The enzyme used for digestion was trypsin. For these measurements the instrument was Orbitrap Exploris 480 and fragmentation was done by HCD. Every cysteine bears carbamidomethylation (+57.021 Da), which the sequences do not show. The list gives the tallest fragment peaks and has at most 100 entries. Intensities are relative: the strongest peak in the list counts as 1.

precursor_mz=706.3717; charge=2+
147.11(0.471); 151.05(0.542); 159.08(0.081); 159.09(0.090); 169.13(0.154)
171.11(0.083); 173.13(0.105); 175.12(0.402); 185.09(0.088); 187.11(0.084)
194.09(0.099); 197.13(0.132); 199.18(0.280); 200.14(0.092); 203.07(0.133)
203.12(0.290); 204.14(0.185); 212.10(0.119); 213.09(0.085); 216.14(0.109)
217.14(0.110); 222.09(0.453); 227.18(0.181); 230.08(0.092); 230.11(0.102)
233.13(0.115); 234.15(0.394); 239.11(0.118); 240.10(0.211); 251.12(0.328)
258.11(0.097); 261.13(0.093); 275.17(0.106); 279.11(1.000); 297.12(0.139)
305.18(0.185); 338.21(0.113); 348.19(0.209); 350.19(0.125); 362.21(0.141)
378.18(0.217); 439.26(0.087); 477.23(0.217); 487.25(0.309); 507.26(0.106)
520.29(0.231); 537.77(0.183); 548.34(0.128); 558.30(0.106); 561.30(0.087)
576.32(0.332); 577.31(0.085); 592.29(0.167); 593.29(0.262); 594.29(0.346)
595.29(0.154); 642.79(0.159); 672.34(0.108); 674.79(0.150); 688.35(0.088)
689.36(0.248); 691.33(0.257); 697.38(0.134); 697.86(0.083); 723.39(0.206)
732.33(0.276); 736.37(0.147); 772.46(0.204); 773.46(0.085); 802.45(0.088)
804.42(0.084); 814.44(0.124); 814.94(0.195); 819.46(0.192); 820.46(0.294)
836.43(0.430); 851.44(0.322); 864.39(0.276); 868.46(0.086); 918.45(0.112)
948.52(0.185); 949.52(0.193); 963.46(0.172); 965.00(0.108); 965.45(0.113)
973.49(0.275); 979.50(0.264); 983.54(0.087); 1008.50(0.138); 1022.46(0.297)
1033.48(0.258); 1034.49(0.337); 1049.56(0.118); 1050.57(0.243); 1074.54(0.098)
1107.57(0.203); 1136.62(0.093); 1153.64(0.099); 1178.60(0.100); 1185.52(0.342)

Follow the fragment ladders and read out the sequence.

The neutral mass calculated from the precursor m/z 706.3717 and charge 2+ is 1410.729 Da.

In the y series, reading runs from the C-terminus and begins at water plus a proton (19.018):
y1 147.11: +128.09 = K
y2 234.15: +87.04 = S
y3 305.18: +71.03 = A
y5 561.30: +256.12 = a mass that would fit Q + Q
y6 689.36: +128.06 = Q
y7 836.43: +147.07 = F
y8 973.49: +137.06 = H
y9 1074.54: +101.05 = T
Remaining mass between the last y ion and MH+: 337.20 = an open gap

b ladder as read from the N-terminus, with a proton (1.007) as the base:
b(n) 338.21: +337.20 = an open gap
b(n) 439.26: +101.05 = T
b(n) 576.32: +137.06 = H
b(n) 723.39: +147.07 = F
b(n) 851.44: +128.05 = Q
b(n) 979.50: +128.06 = Q
b(n) 1107.57: +128.07 = Q
b(n) 1178.60: +71.03 = A
Last b -> MH+ - H2O (whole peptide): 215.13 = a gap that could be K + S

Combined: <gap 337.20>THFQQQASK. These steps give only the mass of each gap.

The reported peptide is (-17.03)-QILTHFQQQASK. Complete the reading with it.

337.20: (-17.03)-QIL, 337.200 by calculation
The whole peptide comes to 1410.726 Da, against 1410.729 measured.

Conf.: almost certain
Annotated peaks:
147.11 y(1)
836.43 y(7)
234.15 y(2)
576.32 b(5)
851.44 b(7)
487.25 y(8) 2+
973.49 y(8)
979.50 b(8)
689.36 y(6)
723.39 b(6)
1107.57 b(9)
305.18 y(3)
537.77 y(9) 2+
197.13 a(2)
338.21 b(3)
216.14 y(2)-H2O
672.34 y(6)-NH3
558.30 b(5)-H2O
1178.60 b(10)
1074.54 y(9)
561.30 y(5)
439.26 b(4)
697.86 precursor-NH3 2+